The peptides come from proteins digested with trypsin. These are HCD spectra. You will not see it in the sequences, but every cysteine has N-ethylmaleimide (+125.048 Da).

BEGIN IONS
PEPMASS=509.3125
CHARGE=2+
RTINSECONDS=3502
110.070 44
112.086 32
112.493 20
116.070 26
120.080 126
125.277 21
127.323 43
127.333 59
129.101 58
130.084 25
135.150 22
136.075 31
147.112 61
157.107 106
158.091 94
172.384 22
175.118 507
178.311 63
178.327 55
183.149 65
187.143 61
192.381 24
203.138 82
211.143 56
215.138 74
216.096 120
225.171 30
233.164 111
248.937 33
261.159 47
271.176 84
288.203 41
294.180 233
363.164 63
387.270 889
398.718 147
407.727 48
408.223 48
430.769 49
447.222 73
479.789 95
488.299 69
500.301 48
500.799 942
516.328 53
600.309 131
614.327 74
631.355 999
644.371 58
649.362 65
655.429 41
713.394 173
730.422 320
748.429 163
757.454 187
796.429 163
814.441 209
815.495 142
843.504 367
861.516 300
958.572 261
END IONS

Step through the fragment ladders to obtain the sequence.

A neutral mass of 1016.610 Da follows from the precursor at m/z 509.3125 with charge 2+.

y series, C-terminal residue first, counted from water plus a proton (19.018):
y1 175.118: +156.100 = R
y2 288.203: +113.085 = L/I
y3 387.270: +99.067 = V
y5 649.362: +262.092 = a gap consistent with D + F, or M + M
y6 748.429: +99.067 = V
y7 861.516: +113.087 = L/I
Last y ion to whole peptide (MH+): 156.10 = R

b series, N-terminal end first, starting from the mass of a proton (1.007):
b? 516.328: +515.321 = a stretch that the mass alone does not identify
b? 631.355: +115.027 = D
b? 730.422: +99.067 = V
b? 843.504: +113.082 = L/I
From: last b ion; to: whole peptide (MH+ - H2O); difference: 156.10 = R

Given the precursor mass, the b ion at 516.328 and the y ion at 649.362 break bonds that are 147.06 apart: F

The match is RIVFDVLR (calculated mass 1016.613 Da). The mass differences alone cannot distinguish L from I.

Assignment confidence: 99%
Matched peaks:
112.09,imm. R-NH3
120.08,imm. F
157.11,y1-H2O
158.09,y1-NH3
175.12,y1
271.18,y2-NH3
288.20,y2
387.27,y3
500.30,parent-H2O++
500.80,parent-NH3++
516.33,b4
614.33,b5-NH3
631.36,b5
649.36,y5
713.39,b6-NH3
730.42,b6
748.43,y6
843.50,b7
861.52,y7